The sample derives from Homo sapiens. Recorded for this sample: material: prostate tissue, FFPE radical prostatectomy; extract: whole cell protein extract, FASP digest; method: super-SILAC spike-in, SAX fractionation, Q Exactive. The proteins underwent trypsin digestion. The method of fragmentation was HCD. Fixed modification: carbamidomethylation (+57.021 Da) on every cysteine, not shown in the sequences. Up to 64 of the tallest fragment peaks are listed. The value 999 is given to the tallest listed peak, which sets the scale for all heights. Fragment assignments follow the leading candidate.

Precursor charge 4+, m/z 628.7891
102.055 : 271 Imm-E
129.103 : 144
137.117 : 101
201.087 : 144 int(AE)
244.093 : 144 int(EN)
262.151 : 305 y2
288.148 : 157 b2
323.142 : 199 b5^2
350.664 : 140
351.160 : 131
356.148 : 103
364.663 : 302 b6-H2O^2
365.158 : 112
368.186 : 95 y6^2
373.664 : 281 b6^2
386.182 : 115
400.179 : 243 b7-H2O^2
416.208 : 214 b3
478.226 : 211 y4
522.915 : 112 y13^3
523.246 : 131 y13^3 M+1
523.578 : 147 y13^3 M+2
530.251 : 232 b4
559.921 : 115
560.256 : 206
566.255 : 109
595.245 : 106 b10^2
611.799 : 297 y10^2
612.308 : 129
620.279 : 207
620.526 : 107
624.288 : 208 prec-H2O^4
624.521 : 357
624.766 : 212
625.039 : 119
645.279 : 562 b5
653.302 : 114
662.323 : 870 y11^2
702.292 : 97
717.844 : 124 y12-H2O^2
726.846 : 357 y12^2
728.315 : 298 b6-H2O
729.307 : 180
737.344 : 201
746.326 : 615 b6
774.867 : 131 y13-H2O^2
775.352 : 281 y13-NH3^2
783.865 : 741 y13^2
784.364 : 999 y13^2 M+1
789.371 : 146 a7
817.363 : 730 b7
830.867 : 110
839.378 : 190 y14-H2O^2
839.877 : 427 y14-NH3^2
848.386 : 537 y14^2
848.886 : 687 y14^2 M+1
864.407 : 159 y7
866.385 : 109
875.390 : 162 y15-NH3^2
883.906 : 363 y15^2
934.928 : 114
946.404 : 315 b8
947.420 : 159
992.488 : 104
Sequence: RMQNDTAENETTEKEEKSESR - 0.99
Modified residues: none; Monoisotopic mass: 2511.1143 Da; Mass error: +5.2 ppm; Intensity explained: 78%; Precursor neutral mass: 2511.127 Da; Residues whose order the peaks leave open: R1-M2, T12-K14, E16-K17, S18-E19, S20-R21